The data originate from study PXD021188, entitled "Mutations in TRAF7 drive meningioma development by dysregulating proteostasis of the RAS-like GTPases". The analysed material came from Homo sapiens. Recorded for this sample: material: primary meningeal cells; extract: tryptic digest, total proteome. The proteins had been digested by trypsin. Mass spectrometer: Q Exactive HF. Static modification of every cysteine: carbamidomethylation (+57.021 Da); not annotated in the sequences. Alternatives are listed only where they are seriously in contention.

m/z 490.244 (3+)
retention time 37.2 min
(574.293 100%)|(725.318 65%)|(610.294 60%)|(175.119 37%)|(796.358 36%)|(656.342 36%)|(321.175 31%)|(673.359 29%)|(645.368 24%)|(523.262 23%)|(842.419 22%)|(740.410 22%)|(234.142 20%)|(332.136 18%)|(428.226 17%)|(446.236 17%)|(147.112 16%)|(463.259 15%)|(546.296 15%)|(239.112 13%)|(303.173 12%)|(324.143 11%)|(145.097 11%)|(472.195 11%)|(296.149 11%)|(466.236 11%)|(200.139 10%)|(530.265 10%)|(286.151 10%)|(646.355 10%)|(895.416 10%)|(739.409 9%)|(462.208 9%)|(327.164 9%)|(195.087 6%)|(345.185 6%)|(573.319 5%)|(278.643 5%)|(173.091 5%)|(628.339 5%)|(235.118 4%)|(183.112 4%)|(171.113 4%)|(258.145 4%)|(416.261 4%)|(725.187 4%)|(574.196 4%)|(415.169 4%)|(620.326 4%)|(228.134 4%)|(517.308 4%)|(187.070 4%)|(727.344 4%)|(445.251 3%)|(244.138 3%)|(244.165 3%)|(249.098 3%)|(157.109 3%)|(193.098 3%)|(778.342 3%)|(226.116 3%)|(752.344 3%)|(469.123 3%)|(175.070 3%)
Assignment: RSTTQVADSGYQR
P(correct): 99%
PTMs: none
Molecular formula: C59H97N21O23
Calculated monoisotopic mass: 1467.7066 Da
Explained intensity: 62%
Bonds covered: 11 of 12
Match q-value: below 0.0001
Protein: Exocyst complex component 4 (EXOC4, Q96A65)
Taxon: Homo sapiens
Observed mass: 1467.710 Da
Residues the ladder does not order: R1-S2
Fragment annotation:
m/z 175.12: y1 +R
m/z 303.17: y2 +Q
m/z 466.24: y3 +Y
m/z 523.26: y4 +G
m/z 610.29: y5 +S
m/z 725.32: y6 +D
m/z 796.36: y7 +A
m/z 895.42: y8 +V
m/z 244.14: b2 +RS
m/z 345.19: b3 +T
m/z 446.24: b4 +T
m/z 574.29: b5 +Q
m/z 673.36: b6 +V
m/z 157.11: y1-H2O
m/z 286.15: y2-NH3
m/z 778.34: y7-H2O
m/z 428.23: b4-H2O
m/z 278.64: b5-H2O++
m/z 656.34: b6-NH3
m/z 546.30: a5
m/z 645.37: a6
m/z 171.11: int(VA)
m/z 187.07: int(AD)
m/z 200.14: int(QV-CO)
m/z 228.13: int(QV)